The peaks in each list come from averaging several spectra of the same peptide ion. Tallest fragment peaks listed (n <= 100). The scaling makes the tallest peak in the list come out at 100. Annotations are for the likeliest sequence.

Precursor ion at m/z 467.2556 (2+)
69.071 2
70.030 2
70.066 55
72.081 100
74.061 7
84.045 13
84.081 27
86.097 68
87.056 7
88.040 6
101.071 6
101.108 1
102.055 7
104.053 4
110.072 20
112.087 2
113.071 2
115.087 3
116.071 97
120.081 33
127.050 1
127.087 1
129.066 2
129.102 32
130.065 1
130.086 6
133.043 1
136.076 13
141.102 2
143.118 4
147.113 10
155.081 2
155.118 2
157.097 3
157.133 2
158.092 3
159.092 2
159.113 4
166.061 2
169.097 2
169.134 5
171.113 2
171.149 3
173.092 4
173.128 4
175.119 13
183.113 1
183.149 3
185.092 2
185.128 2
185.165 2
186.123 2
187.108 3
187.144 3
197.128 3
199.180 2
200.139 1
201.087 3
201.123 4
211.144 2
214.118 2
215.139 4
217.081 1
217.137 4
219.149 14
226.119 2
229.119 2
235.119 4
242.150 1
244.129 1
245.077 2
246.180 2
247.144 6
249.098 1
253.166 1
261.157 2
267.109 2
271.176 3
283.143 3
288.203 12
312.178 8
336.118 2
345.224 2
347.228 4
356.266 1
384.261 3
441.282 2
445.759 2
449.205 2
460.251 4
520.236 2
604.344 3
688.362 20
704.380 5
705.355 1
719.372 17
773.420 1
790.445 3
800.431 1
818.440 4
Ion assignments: 116.071 is y1; 215.139 is y2; 200.139 is b2; 271.176 is b3; 384.261 is b4; 441.282 is b5; 604.344 is b6; 719.372 is b7; 818.440 is b8; 197.128 is y2-H2O; 183.113 is b2-NH3; 253.166 is b3-H2O; 800.431 is b8-H2O; 101.108 is a1; 356.266 is a4; 790.445 is a8; 143.118 is internal LG-CO; 157.133 is internal AL-CO; 171.113 is internal LG; 185.128 is internal AL; 242.150 is internal ALG; 336.118 is internal GYD; 449.205 is internal LGYD; 70.066 is immonium P; 72.081 is immonium V; 84.081 is immonium K-NH3; 86.097 is immonium L/I; 88.040 is immonium D; 136.076 is immonium Y
Rank 1: KAALGYDVP, 99%
Modified residues: none
Elemental formula: C43H68N10O13
Monoisotopic mass: 932.4967 Da
Matched intensity: 55%
Bonds covered: 7 of 8
Protein's organism: Escherichia coli
Residues whose order the peaks leave open: K1-A2

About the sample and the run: Sample source (organism): Escherichia coli. Fragmentation by HCD.